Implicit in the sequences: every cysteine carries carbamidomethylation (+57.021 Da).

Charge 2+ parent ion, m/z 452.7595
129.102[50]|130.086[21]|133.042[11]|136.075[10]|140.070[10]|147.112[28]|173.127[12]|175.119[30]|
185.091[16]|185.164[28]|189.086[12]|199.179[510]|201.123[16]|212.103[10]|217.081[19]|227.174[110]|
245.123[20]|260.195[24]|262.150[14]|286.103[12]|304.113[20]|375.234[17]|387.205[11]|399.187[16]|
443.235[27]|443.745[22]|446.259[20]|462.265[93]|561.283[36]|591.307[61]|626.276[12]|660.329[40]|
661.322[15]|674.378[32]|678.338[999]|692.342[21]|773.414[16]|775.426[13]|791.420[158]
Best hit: IISESISR (prob. 99%)
Chemical formula: C38H69N11O14
Protein match: CARMIL pleckstrin homology domain-containing protein (crml-1, Q21301)
Protein's organism: Caenorhabditis elegans
Marked peaks:
mz,ion
173.127,internal-IS-28
175.119,y1
189.086,internal-SE-28
199.179,a2
201.123,internal-IS
217.081,internal-SE
227.174,b2
245.123,y2-17
262.150,y2
286.103,internal-SES-18
304.113,internal-SES
375.234,y3
387.205,y7-18^2
462.265,y4
591.307,y5
660.329,y6-18
678.338,y6
773.414,y7-18
791.420,y7

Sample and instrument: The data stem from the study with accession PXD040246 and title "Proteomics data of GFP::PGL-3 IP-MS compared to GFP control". The sample material stems from Caenorhabditis elegans. Sample details: material: embryos; treatment: heat stress (26 °C); extract: GFP-Trap immunoprecipitation. Digest: trypsin. The instrument in this experiment was Orbitrap Exploris 480; ions were fragmented by HCD.